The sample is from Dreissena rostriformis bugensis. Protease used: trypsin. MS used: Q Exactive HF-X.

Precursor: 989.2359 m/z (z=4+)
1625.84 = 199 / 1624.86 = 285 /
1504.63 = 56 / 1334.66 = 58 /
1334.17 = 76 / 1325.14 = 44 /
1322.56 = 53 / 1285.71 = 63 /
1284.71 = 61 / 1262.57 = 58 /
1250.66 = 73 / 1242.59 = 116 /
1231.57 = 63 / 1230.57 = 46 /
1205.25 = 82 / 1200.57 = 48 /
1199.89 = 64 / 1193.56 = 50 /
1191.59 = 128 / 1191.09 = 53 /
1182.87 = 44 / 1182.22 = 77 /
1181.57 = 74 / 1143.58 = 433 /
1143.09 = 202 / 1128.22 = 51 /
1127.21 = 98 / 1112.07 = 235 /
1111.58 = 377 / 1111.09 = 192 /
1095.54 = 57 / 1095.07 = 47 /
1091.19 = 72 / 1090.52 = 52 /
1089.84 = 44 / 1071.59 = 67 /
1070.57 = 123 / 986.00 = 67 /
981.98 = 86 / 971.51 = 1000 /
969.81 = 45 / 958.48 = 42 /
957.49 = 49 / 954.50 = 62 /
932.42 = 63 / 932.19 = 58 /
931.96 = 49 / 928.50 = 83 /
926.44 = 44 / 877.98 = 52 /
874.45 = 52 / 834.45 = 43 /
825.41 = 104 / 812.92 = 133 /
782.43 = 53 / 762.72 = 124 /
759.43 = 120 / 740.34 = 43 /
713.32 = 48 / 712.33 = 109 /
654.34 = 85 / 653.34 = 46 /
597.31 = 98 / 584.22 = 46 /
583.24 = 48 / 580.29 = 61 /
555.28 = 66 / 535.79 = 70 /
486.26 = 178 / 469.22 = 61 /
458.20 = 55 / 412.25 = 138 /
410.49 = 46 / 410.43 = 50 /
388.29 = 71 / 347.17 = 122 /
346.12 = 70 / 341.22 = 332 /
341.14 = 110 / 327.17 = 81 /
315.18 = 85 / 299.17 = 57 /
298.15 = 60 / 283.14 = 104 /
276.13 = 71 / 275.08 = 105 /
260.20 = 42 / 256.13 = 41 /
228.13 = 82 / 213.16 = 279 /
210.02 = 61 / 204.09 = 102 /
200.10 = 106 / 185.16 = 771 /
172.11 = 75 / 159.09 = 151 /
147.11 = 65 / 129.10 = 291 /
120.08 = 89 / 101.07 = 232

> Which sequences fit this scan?
LVQAFQFTDTHGEVC[+57.0215]PANWKPGADTIVPDQNEKLK
Estimated confidence: 90%

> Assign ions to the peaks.
101.07 [Imm-Q], 120.08 [Imm-F], 129.10 [y(1)-H2O], 147.11 [y(1)], 159.09 [Imm-W], 172.11 [int(QA-CO)], 185.16 [a(2)], 200.10 [int(QA)], 213.16 [b(2)], 228.13 [int(VQ)], 260.20 [y(2)], 276.13 [int(FQ)], 283.14 [int(PAN)], 299.17 [int(VQA)], 315.18 [int(WK)], 341.14 [int(PDQ)], 341.22 [b(3)], 347.17 [int(QAF)], 388.29 [y(3)], 412.25 [b(4)], 486.26 [y(8)++], 535.79 [y(9)++], 555.28 [int(PGADTI)], 712.33 [int(PDQNEK)], 759.43 [y(6)], 812.92 [y(15)++], 834.45 [b(7)], 874.45 [y(7)], 954.50 [y(8)-NH3], 971.51 [y(8)], 1070.57 [y(9)], 1089.84 [y(29)+++], 1111.09 [y(20)++], 1181.57 [y(31)+++], 1191.09 [y(21)++], 1191.59 [y(21)++ isotope], 1205.25 [y(32)+++], 1242.59 [b(22)++], 1284.71 [y(11)], 1285.71 [y(11) isotope], 1325.14 [y(24)-NH3++], 1624.86 [y(15)]